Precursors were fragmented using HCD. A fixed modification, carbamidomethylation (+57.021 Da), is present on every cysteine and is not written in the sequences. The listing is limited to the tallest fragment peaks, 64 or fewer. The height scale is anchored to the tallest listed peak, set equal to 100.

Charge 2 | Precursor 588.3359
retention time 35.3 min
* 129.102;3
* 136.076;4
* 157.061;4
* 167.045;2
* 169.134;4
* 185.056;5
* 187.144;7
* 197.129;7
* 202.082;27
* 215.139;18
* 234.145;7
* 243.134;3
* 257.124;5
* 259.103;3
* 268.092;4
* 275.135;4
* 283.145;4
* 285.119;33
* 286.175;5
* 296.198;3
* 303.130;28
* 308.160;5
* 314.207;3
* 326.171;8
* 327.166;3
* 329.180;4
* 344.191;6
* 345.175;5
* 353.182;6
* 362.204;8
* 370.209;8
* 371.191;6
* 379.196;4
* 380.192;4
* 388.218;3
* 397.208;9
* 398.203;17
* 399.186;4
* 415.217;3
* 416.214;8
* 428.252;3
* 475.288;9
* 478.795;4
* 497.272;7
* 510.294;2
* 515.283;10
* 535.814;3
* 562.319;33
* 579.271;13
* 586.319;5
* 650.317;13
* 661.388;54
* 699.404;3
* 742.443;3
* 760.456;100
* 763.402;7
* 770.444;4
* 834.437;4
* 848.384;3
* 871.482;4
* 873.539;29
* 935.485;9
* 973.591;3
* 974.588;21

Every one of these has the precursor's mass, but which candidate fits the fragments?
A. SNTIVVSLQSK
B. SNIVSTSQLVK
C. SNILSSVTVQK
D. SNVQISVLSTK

Answer: A

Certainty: firm, 99%
Assignments:
| m/z | ion |
|---|---|
| 234.15 | y2 |
| 362.20 | y3 |
| 475.29 | y4 |
| 562.32 | y5 |
| 661.39 | y6 |
| 760.46 | y7 |
| 873.54 | y8 |
| 974.59 | y9 |
| 202.08 | b2 |
| 303.13 | b3 |
| 416.21 | b4 |
| 515.28 | b5 |
| 129.10 | y1-H2O |
| 344.19 | y3-H2O |
| 345.18 | y3-NH3 |
| 742.44 | y7-H2O |
| 478.80 | y9-H2O(2+) |
| 535.81 | y10-H2O(2+) |
| 185.06 | b2-NH3 |
| 285.12 | b3-H2O |
| 398.20 | b4-H2O |
| 399.19 | b4-NH3 |
| 497.27 | b5-H2O |
| 275.14 | a3 |
| 388.22 | a4 |
| 187.14 | internal TI-CO |
| 197.13 | internal TI-H2O |
| 215.14 | internal TI |
| 286.18 | internal VVS |
| 296.20 | internal TIV-H2O |
| 314.21 | internal TIV |
| 329.18 | internal NTI |
| 428.25 | internal NTIV |